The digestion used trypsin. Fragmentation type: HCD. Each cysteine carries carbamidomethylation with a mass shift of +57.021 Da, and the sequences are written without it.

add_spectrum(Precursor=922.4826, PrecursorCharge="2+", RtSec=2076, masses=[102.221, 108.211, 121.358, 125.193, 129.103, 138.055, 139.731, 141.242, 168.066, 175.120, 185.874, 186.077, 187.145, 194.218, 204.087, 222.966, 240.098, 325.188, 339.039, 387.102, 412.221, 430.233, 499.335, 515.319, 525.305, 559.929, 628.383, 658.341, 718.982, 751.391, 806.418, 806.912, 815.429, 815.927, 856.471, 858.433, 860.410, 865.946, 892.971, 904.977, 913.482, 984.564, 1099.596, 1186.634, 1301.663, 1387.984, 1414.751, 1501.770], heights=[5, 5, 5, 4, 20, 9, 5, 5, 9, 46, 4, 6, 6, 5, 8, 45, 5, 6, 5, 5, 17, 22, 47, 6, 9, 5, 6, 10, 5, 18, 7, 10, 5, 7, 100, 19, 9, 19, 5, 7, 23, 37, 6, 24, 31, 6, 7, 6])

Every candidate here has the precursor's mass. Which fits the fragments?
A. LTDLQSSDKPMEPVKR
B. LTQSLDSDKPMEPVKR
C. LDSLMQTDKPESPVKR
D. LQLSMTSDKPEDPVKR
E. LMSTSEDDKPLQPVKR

Final answer: B, LTQSLDSDKPMEPVKR. A count of matched b and y ions gives 11 for A, 16 for B, 3 for C, 3 for D and 3 for E.

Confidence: 99%
Interpreted peaks: y1 at 175.120 | y4 at 499.335 | y5 at 628.383 | y7 at 856.471 | y8 at 984.564 | y9 at 1099.596 | y10 at 1186.634 | y11 at 1301.663 | y12 at 1414.751 | y13 at 1501.770 | y13++ at 751.391 | y14++ at 815.429 | y15++ at 865.946 | b4 at 430.233 | b6 at 658.341 | b8 at 860.410 | y14-H2O++ at 806.418 | y14-NH3++ at 806.912 | b3-H2O at 325.188 | b4-H2O at 412.221 | b5-H2O at 525.305 | a2 at 187.145 | parent-H2O++ at 913.482 | y14++ 13C at 815.927